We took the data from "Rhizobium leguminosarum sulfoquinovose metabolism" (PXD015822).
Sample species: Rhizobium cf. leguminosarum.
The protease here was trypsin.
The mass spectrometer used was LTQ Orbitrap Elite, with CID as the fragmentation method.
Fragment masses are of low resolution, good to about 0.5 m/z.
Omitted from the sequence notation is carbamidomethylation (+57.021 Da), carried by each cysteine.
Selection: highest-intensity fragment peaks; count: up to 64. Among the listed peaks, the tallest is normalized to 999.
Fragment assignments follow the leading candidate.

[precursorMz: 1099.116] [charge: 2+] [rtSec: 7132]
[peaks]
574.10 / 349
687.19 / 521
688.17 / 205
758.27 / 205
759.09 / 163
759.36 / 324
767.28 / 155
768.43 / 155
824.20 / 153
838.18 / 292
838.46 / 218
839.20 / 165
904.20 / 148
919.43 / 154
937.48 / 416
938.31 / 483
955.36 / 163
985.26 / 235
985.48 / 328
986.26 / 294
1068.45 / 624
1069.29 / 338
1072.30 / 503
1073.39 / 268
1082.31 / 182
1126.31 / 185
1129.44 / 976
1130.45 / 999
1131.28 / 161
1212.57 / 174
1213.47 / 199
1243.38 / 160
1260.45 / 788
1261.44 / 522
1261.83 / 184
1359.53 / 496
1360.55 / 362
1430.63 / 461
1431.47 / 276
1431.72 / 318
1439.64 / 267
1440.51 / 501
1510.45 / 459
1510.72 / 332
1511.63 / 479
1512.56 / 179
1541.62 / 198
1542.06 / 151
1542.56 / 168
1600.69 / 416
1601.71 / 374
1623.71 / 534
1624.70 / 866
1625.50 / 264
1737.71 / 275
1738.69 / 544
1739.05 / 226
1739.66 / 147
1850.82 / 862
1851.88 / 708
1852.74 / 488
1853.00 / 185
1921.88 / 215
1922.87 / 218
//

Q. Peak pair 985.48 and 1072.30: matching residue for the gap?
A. It works out to 86.82, which fits serine (S) (residue mass 87.03).

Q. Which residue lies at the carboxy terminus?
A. K, that is, lysine.

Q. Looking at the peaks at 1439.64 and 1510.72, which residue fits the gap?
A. The gap equals 71.08 and corresponds to alanine (A), which has a residue mass of 71.04.

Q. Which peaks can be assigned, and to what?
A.
mz,ion
574.10,y5
687.19,y6 +L
758.27,y7 +A
985.48,y9 +NL
1072.30,y10 +S
1129.44,y11 +G
1260.45,y12 +M
1359.53,y13 +V
1430.63,y14 +A
1600.69,y16 +GL
767.28,b8
838.18,b9 +A
937.48,b10 +V
1068.45,b11 +M
1212.57,b13 +GS
1439.64,b15 +NL
1510.72,b16 +A
1623.71,b17 +L
1737.71,b18 +N
1850.82,b19 +I
1921.88,b20 +A
1243.38,y12-17
919.43,b10-18
688.17,y6+i
1069.29,b11+i
1073.39,y10+i
1261.44,y12+i
1360.55,y13+i
1431.47,y14+i
1601.71,y16+i
1851.88,b19+i
1922.87,b20+i

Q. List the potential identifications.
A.
#1 AEIGLIGLAVMGSNLALNIAEK (0.99)

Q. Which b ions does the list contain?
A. b8, b9, b10, b11, b13, b15, b16, b17, b18, b19 and b20.

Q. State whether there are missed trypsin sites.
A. It has none.

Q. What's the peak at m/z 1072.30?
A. m/z 1072.30 = y10; the last 10 residues (SNLALNIAEK), charge 1+.